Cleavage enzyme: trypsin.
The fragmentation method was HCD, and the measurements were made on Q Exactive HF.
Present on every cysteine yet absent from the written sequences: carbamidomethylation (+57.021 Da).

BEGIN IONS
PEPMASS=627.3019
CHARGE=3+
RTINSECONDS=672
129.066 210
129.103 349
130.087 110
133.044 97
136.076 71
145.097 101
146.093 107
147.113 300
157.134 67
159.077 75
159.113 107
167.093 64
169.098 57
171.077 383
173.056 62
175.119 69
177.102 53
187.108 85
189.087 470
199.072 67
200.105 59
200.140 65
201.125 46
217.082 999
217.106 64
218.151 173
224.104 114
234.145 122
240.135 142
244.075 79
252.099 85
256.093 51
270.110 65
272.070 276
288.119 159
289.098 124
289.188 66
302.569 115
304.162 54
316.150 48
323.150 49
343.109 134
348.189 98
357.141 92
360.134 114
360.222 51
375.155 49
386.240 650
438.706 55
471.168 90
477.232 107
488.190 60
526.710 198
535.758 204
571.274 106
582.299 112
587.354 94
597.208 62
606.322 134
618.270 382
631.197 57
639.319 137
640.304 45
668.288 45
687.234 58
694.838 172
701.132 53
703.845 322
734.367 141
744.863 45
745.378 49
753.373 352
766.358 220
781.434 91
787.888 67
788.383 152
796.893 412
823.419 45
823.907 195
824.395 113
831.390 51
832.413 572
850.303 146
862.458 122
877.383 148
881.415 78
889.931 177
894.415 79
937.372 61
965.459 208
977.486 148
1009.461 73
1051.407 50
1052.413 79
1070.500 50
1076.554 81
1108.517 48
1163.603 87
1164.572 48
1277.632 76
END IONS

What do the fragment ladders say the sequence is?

The neutral mass calculated from the precursor m/z 627.3019 and charge 3+ is 1878.884 Da.

For the y series, read from the C-terminus and start from water plus a proton (19.018):
y1 147.113: +128.095 = K
y2 234.145: +87.032 = S
y3 348.189: +114.044 = N
y4 477.232: +129.043 = E
y6 734.367: +257.135 = a gap (could be A + W, or E + K, or R + T, in either order)
y7 862.458: +128.091 = K
y8 977.486: +115.028 = D
y9 1076.554: +99.068 = V
y10 1163.603: +87.049 = S
y11 1277.632: +114.029 = N
Subtract the last y ion from the whole peptide (MH+): 602.26 = unidentified residues

The b series goes from the N-terminus, and its starting value is a proton (1.007):
b2 217.082: +216.075 = a gap (could be D + T, or E + S, in either order)
b3 288.119: +71.037 = A
b4 375.155: +87.036 = S

b 375.155 plus y 1277.632 differs from the neutral mass plus two protons by 228.11 = a gap (could be D + L/I, or E + V, or M + P, in either order)

Together the steps give [gap 216.075]AS[gap 228.11]NSVDK[gap 257.135]ENSK, with each open stretch written as its mass.

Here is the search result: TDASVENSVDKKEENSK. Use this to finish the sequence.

216.075 = TD (calculated 216.075)
228.11 = VE (calculated 228.111)
257.135 = KE (calculated 257.138)
The peptide's calculated mass is 1878.881 Da.

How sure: 99%
Assignments: 129.10 y1-H2O | 130.09 y1-NH3 | 147.11 y1 | 159.08 internal AS | 159.11 internal SV-CO | 169.10 internal SV-H2O | 187.11 internal SV | 189.09 a2 | 199.07 b2-H2O | 217.08 b2 | 234.15 y2 | 270.11 b3-H2O | 288.12 b3 | 316.15 internal SVE | 348.19 y3 | 357.14 b4-H2O | 375.16 b4 | 386.24 internal KKE | 477.23 y4 | 582.30 y10++ | 639.32 y11++ | 694.84 y12-H2O++ | 703.85 y12++ | 734.37 y6 | 744.86 y13-NH3++ | 753.37 y13++ | 787.89 y14-H2O++ | 788.38 y14-NH3++ | 796.89 y14++ | 823.42 y15-H2O++ | 823.91 y15-NH3++ | 832.41 y15++ | 862.46 y7 | 881.42 y16-NH3++ | 889.93 y16++ | 977.49 y8 | 1076.55 y9 | 1163.60 y10 | 1277.63 y11